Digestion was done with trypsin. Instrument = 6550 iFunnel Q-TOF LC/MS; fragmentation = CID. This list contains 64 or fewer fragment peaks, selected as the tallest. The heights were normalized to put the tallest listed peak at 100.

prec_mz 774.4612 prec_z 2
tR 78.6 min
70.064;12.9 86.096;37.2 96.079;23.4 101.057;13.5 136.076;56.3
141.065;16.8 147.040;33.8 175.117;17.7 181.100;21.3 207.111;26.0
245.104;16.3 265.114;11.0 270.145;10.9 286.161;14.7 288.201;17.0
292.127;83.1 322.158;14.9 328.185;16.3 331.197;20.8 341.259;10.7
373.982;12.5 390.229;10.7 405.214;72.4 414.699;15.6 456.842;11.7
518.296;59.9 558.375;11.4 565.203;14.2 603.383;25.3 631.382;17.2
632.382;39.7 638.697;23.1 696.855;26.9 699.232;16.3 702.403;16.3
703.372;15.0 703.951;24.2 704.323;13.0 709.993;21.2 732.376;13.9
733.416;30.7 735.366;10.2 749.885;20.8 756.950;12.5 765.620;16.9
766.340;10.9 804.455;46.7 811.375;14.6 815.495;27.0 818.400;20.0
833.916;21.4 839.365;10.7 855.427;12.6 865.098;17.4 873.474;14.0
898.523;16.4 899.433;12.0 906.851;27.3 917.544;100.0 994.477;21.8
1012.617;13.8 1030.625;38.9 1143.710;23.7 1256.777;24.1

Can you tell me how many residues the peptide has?
14 amino acid residues.

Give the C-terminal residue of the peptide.
Arginine, written R.

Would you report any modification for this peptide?
No, none.

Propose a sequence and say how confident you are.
{"YQILIIATGSTVIR": "99%"}

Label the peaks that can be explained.
175.117 = y1, 288.201 = y2, 632.382 = y6, 733.416 = y7, 804.455 = y8, 917.544 = y9, 1030.625 = y10, 1143.710 = y11, 1256.777 = y12, 292.127 = b2, 405.214 = b3, 518.296 = b4, 631.382 = b5, 815.495 = b7, 1012.617 = y10-H2O, 898.523 = b8-H2O, 603.383 = a5, 86.096 = Imm-L/I, 136.076 = Imm-Y

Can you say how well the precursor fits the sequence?
The error is -0.3 ppm, given a calculated m/z of 774.4614.

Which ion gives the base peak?
Identity of m/z 917.544: y9 - the last 9 residues (IATGSTVIR), charge 1+.

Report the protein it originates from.
monodehydroascorbate reductase (NADH) (L484_013778, W9QI51, Morus notabilis), residues 115 to 128.